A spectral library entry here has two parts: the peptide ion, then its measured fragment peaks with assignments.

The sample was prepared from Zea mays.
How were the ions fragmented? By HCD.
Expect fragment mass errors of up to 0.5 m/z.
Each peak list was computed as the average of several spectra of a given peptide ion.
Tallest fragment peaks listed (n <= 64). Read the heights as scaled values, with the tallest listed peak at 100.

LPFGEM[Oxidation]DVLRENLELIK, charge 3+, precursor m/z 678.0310
640.65 100.00 "y16+++"
838.23 70.65 "y14++"
911.76 68.07 "y15++"
879.82 51.32
806.28 42.87 "b7"
830.69 32.84 "b14++"
774.11 30.71
217.19 28.64
960.27 27.95 "y16++"
619.19 26.90
147.09 25.42 "y1"
183.17 18.09 "a2"
928.31 17.49
614.04 17.32 "y10++"
260.24 14.62 "y2"
129.40 14.59
1012.56 14.33
709.57 14.06 "b12++"
130.08 13.54 "y1-NH3"
912.56 13.12
725.58 11.85
211.21 11.65 "b2"
839.24 10.25
745.09 9.08 "y12++"
373.32 9.06 "y3"
807.20 8.55 "b7 isotope"
245.20 8.28
880.65 8.13
775.06 7.48
608.19 7.31
742.07 7.31
809.71 7.00 "y13++"
619.90 6.88
798.66 6.75
693.38 6.70
1013.59 6.57
765.68 6.43
887.16 6.26 "b15++"
671.61 6.25 "y11++"
695.48 6.16
135.97 6.08
822.07 6.08
199.26 6.06
1302.68 5.92
651.70 5.87
652.73 5.85
961.22 5.62
212.19 5.55
884.61 5.50
712.85 5.22
1011.68 5.04
1449.84 5.02
694.25 4.99
615.12 4.92
302.24 4.87
187.25 4.84 "y3++"
657.33 4.81
596.12 4.78
854.72 4.75
816.52 4.72
641.48 4.71
713.47 4.65
431.31 4.62
900.59 4.53
Assignment confidence: 99%

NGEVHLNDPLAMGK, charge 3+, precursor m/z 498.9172
406.30 100.00 "y4"
616.44 88.72 "y6"
204.20 70.07 "y2"
845.48 55.47 "y8"
335.23 45.58 "y3"
519.38 38.35 "y5"
129.43 37.16
308.78 35.35 "y6++"
820.45 30.20
423.24 28.30 "y8++"
548.46 28.08 "y10++"
480.33 24.13
958.57 21.85 "y9"
803.43 20.41
750.50 19.46
862.46 19.29
147.16 19.27 "y1"
598.09 19.12 "y11++"
579.36 18.91
237.20 18.75
662.47 18.41 "y12++"
690.78 18.37 "y13++"
663.50 18.07
282.20 18.04
617.43 17.91 "y6 isotope"
503.24 17.50
171.10 16.63
186.19 16.46 "y2-H2O"
661.46 15.65
846.45 15.61 "y8 isotope"
219.22 14.70
748.49 14.45
183.20 13.75
267.09 13.48
172.08 12.93
407.26 12.79 "y4 isotope"
765.43 12.34
520.34 11.72 "y5 isotope"
331.50 11.71
220.20 11.68
731.49 11.44 "y7"
730.52 11.15
221.11 10.69
749.50 10.64
211.20 10.60
348.48 10.36
155.07 9.45 "b2-NH3"
365.42 9.38
251.19 9.32
959.55 9.30 "y9 isotope"
366.31 9.10
175.12 8.72
478.30 8.30
414.42 8.01
691.47 7.75
187.19 7.67
435.29 7.60
828.46 7.60 "y8-NH3"
942.43 7.08
332.25 6.95
688.42 6.95
461.25 6.81 "y13+++"
130.30 6.57
747.44 6.57 "b7-NH3"
Assignment confidence: 99%